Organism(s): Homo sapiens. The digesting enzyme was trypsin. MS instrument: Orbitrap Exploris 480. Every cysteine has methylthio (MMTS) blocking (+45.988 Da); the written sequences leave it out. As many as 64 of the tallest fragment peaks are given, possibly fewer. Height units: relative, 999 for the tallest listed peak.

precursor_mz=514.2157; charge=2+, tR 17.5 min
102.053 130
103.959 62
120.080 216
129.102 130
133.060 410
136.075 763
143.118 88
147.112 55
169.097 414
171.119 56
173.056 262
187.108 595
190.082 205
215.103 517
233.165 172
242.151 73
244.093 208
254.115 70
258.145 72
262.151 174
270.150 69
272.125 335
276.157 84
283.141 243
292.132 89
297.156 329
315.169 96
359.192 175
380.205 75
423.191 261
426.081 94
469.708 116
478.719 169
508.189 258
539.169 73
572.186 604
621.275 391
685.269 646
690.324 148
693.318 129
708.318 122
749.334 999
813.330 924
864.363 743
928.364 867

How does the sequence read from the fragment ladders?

The precursor's neutral mass is 1026.417 Da, given m/z 514.2157 and charge 2+.

y series, read from the C-terminus, starting from water plus a proton (19.018):
y1 147.112: +128.094 = K
y2 276.157: +129.045 = E
y3 423.191: +147.034 = M(+15.99)
y4 572.186: +148.995 = C(+45.99)
y5 685.269: +113.083 = L/I
y 813.330: +128.061 = a mass that would fit Q, or A + G
y 928.364: +115.034 = D
From the last y ion to the whole peptide (MH+): 99.06 = V

The b series goes from the N-terminus, and its starting value is a proton (1.007):
b2 215.103: +214.096 = a mass that would fit D + V
b3 272.125: +57.022 = G

b 272.125 plus y 685.269 differs from the neutral mass plus two protons by 71.04 = A

This spectrum was matched to VDGALCM[Oxidation]EK, which has a computed mass of 1026.418 Da. Telling L from I takes more than these masses.

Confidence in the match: almost certain, 99%
Peak labels:
y(1)-H2O 129.102
y(1) 147.112
a(2) 187.108
b(2) 215.103
internal GAL 242.151
internal DGA 244.093
b(3)-H2O 254.115
y(2)-H2O 258.145
b(3) 272.125
y(2) 276.157
y(3)-CH4SO 359.192
y(3) 423.191
internal CM[Oxidation]E 426.081
y(4)-CH4SO 508.189
internal LCM[Oxidation]E 539.169
y(4) 572.186
y(5)-CH4SO 621.275
y(5) 685.269
y(7)-CH4SO 749.334
y(7) 813.330
y(8)-CH4SO 864.363
y(8) 928.364